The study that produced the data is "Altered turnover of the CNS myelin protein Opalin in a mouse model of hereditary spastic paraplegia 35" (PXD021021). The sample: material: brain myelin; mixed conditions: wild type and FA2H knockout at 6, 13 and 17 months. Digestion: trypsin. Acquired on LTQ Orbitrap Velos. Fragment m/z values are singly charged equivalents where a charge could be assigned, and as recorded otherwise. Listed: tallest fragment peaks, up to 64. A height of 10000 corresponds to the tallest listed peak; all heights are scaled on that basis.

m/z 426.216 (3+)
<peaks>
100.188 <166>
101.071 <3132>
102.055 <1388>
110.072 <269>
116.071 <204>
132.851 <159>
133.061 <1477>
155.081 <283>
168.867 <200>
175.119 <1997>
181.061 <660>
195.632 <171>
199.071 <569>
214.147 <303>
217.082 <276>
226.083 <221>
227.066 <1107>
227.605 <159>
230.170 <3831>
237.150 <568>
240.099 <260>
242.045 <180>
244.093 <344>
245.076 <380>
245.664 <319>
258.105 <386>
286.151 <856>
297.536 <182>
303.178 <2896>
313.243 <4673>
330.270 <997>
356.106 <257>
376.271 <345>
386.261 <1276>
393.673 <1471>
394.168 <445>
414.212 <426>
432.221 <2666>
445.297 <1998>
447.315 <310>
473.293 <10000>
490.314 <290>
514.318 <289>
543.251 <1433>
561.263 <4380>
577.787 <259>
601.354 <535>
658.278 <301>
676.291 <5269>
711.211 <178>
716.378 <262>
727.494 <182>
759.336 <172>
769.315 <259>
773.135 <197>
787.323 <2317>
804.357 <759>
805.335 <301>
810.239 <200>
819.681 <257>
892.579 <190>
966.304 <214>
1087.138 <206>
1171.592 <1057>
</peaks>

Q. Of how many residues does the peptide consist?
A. Its length is 8 residues.

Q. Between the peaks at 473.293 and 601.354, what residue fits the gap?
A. The gap amounts to 128.061; the matching residue is glutamine (Q) at residue mass 128.059.

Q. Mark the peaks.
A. 175.119 [y1 +R] | 303.178 [y2 +Q] | 432.221 [y3 +E] | 561.263 [y4 +E] | 676.291 [y5 +D] | 804.357 [y6 +Q] | 473.293 [b2 +DK[TMT6plex]] | 237.150 [b2^2] | 601.354 [b3 +Q] | 716.378 [b4 +D] | 286.151 [y2-NH3] | 414.212 [y3-H2O] | 543.251 [y4-H2O] | 658.278 [y5-H2O] | 787.323 [y6-NH3] | 393.673 [y6-H2O^2] | 394.168 [y6-NH3^2] | 445.297 [a2] | 217.082 [int DE-CO] | 227.066 [int DE-H2O] | 244.093 [int QD] | 245.076 [int DE] | 101.071 [immonium Q] | 102.055 [immonium E] | 230.170 [whole tag]

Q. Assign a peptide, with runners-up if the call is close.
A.
1. DK[TMT6plex]QDEEQR, almost certain, 99%